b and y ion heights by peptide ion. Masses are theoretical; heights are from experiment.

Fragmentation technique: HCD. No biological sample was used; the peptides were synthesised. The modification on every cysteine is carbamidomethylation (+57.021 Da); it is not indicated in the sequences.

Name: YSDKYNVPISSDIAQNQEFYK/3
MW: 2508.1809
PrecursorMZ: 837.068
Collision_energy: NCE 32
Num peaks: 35
147.113 18 y1
251.103 6 b2
310.176 26 y2
366.130 3 b3
386.169 2 b6^2+
435.703 6 b7^2+
457.245 26 y3
478.727 2 y7^2+
484.230 13 b8^2+
494.225 9 b4
514.246 1 y8^2+
540.772 3 b9^2+
584.288 3 b10^2+
586.287 18 y4
628.301 1 y10^2+
657.288 10 b5
714.346 12 y5
715.333 4 y12^2+
771.331 20 b6
777.378 1 b14^2+
820.402 5 y14^2+
828.389 38 y6
870.399 100 b7
956.447 30 y7
967.452 4 b8
1027.484 63 y8
1080.536 13 b9
1140.568 14 y9
1167.568 2 b10
1255.595 8 y10
1342.627 8 y11
1369.627 11 b12
1429.659 16 y12
1542.743 2 y13
1639.796 2 y14

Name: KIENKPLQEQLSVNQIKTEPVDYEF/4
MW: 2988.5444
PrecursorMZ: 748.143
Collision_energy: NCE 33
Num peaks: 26
166.086 100 y1
242.186 9 b2
295.129 12 y2
371.229 9 b3
485.272 8 b4
540.806 6 b9^2+
541.302 4 b14^3+
583.988 3 b15^3+
604.835 22 b10^2+
613.367 22 b5
661.377 23 b11^2+
698.064 4 b18^3+
704.893 18 b12^2+
741.078 14 b19^3+
754.428 17 b13^2+
769.340 4 y6
773.429 6 b20^3+
811.449 11 b14^2+
823.504 5 b7
844.794 16 b22^3+
875.478 12 b15^2+
932.020 10 b16^2+
996.068 4 b17^2+
1046.592 3 b18^2+
1080.605 6 b9
1111.113 18 b19^2+

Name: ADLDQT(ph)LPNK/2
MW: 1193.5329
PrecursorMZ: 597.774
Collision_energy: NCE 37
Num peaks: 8
147.113 14 y1
187.071 20 b2
261.156 14 y2
300.155 5 b3
358.208 100 y3
415.182 5 b4
471.293 13 y4
895.392 7 y7

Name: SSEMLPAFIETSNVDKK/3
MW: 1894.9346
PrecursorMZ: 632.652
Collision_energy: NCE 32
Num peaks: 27
147.113 7 y1
175.071 24 b2
275.208 21 y2
304.114 25 b3
390.235 6 y3
396.217 2 y7^2+
435.154 9 b4
460.738 1 y8^2+
489.303 3 y4
517.280 3 y9^2+
548.238 3 b5
590.814 11 y10^2+
603.346 4 y5
626.333 7 y11^2+
674.859 100 y12^2+
690.378 9 y6
716.328 2 b7
731.401 20 y13^2+
791.426 18 y7
796.921 4 y14^2+
861.443 2 y15^2+
863.397 1 b8
920.468 27 y8
1033.552 17 y9
1180.621 13 y10
1251.658 6 y11
1348.711 13 y12

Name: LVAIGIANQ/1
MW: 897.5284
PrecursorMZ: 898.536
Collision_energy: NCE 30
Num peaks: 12
147.076 18 y1
213.160 29 b2
261.119 44 y2
284.197 100 b3
332.156 27 y3
397.281 12 b4
445.241 11 y4
454.302 87 b5
502.262 17 y5
567.386 14 b6
615.346 18 y6
638.424 12 b7